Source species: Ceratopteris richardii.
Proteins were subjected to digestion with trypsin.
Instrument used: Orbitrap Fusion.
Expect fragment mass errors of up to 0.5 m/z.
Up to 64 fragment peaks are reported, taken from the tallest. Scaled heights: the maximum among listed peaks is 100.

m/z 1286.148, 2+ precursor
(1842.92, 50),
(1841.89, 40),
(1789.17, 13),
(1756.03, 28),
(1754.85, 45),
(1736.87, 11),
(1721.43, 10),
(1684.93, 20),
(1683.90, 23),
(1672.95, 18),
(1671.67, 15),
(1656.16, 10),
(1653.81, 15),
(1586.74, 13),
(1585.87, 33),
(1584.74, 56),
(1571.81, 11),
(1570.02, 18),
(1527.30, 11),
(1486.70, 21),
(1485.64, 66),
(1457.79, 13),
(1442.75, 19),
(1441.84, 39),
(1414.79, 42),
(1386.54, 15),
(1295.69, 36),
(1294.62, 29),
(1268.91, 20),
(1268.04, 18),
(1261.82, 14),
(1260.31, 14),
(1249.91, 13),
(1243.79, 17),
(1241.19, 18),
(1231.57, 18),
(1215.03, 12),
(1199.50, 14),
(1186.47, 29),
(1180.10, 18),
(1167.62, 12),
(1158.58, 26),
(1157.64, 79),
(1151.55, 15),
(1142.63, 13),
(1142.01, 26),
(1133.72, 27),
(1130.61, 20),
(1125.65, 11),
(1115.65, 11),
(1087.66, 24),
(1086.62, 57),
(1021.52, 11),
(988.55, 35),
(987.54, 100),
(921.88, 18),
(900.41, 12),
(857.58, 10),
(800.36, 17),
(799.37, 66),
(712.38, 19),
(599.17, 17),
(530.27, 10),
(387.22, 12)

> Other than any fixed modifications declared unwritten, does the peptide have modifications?
Yes. The peptide carries the following: acetylation on the N-terminus.

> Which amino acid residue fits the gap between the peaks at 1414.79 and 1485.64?
The observed gap, 70.85, agrees with the residue mass of alanine (A), 71.04.

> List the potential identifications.
[Acetyl]-MDQISISANQFHAVSTPTVDIVR
ID confidence: confident, 99%

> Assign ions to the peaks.
y3: 387.22
b4: 530.27
b5-H2O: 599.17
b6-H2O or y13-H2O++: 712.38
y7 or b7-H2O: 799.37
y8: 900.41
y9: 987.54
y9 isotope: 988.55
y19++: 1021.52
y10: 1086.62
y10 isotope: 1087.66
b10: 1130.61
y21++: 1142.01
y11: 1157.64
y11 isotope: 1158.58
y12: 1294.62
b12: 1414.79
y13: 1441.84
y13 isotope: 1442.75
b13: 1485.64
b13 isotope: 1486.70
b14: 1584.74
b14 isotope: 1585.87
b15-H2O: 1653.81
b15: 1671.67
y15: 1683.90
y15 isotope: 1684.93
y16-H2O: 1736.87
y16: 1754.85
y16 isotope: 1756.03
y17: 1841.89
y17 isotope: 1842.92

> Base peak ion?
Peak m/z 987.54 -> y9: the last 9 residues (STPTVDIVR), charge 1+.

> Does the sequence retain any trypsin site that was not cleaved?
Missed sites: 0.

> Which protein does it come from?
Cupin type-2 domain-containing protein (KP509_07G073300, A0A8T2UB66), residues 1 to 23.